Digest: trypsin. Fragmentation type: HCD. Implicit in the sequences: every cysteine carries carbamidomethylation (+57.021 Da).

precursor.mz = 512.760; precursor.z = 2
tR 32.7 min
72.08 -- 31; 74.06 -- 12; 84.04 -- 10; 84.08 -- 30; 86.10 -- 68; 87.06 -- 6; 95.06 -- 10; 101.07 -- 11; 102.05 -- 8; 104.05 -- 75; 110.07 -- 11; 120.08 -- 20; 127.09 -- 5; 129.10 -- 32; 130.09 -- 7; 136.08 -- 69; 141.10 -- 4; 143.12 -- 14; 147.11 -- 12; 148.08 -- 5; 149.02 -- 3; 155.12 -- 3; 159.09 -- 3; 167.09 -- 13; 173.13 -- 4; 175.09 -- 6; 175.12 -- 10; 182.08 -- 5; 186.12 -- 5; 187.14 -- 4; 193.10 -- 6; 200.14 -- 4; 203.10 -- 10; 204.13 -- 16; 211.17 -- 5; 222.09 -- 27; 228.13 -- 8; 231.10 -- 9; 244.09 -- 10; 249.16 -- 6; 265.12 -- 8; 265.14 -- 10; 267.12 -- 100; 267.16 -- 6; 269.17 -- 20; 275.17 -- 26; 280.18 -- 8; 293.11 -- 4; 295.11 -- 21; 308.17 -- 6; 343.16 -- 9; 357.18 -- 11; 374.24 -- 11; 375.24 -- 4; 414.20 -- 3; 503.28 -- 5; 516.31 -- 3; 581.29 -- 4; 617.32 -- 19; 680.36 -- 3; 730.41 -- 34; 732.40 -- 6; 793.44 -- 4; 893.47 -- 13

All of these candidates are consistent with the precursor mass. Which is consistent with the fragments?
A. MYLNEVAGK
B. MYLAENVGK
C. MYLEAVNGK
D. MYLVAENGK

Answer: A, MYLNEVAGK.

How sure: 0.99
Assigned peaks:
a2	267.12
Imm-M	104.05
Imm-Y	136.08
Imm-L/I	86.10
y7	730.41
y1-18	129.10
Imm-V	72.08
Imm-K-17	84.08
y3	275.17
b2	295.11
y6	617.32
y2	204.13
y8	893.47
y1	147.11
y4	374.24
internal-LNE	357.18
internal-NE	244.09
Imm-E-18	84.04
internal-NEV	343.16
internal-LN	228.13
Imm-E	102.05
y1-17	130.09
Imm-N	87.06
y5	503.28
y2-18	186.12
internal-LN-28	200.14
internal-NEVA	414.20